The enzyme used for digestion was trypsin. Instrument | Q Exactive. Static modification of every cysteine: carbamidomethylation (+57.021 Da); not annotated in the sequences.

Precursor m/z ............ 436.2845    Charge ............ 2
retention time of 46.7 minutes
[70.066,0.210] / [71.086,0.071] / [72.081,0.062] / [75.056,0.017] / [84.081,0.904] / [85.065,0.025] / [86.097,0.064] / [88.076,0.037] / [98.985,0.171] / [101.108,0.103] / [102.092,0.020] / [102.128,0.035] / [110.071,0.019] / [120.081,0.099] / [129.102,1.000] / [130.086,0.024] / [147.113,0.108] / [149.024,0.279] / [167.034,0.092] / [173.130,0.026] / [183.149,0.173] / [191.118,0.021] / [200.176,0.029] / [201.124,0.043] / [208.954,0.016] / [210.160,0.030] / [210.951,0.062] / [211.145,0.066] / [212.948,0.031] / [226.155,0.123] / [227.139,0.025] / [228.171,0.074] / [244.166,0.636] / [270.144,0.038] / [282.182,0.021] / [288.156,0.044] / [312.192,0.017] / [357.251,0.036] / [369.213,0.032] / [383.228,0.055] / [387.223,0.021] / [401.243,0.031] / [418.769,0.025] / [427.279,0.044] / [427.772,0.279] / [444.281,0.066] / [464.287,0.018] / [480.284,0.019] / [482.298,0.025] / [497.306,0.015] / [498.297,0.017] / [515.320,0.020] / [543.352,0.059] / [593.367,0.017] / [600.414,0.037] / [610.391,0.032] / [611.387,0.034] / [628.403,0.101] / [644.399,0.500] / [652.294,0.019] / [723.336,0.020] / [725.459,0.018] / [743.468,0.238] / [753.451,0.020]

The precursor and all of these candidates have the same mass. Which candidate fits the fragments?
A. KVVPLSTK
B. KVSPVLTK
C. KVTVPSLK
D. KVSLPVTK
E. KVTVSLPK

KVTVSLPK, listed as E. Per candidate, the matched b and y ions number 5 for A, 5 for B, 7 for C, 6 for D and 11 for E.

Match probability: 99%
Annotation: 70.07 is immonium P; 72.08 is immonium V; 84.08 is immonium K-NH3; 86.10 is immonium L/I; 101.11 is a1; 129.10 is y1-H2O; 130.09 is y1-NH3; 147.11 is y1; 173.13 is int VT-CO; 200.18 is a2; 201.12 is int VT; 210.16 is b2-H2O; 211.15 is b2-NH3; 226.16 is y2-H2O; 227.14 is y2-NH3; 228.17 is b2; 244.17 is y2; 270.14 is int TVS-H2O; 288.16 is int TVS; 312.19 is b3-NH3; 357.25 is y3; 387.22 is int VTVS; 401.24 is int TVSL; 427.28 is precursor-H2O++; 427.77 is precursor-NH3++; 444.28 is y4; 497.31 is b5-H2O; 498.30 is b5-NH3; 515.32 is b5; 543.35 is y5; 610.39 is b6-H2O; 628.40 is b6; 644.40 is y6; 725.46 is b7; 743.47 is y7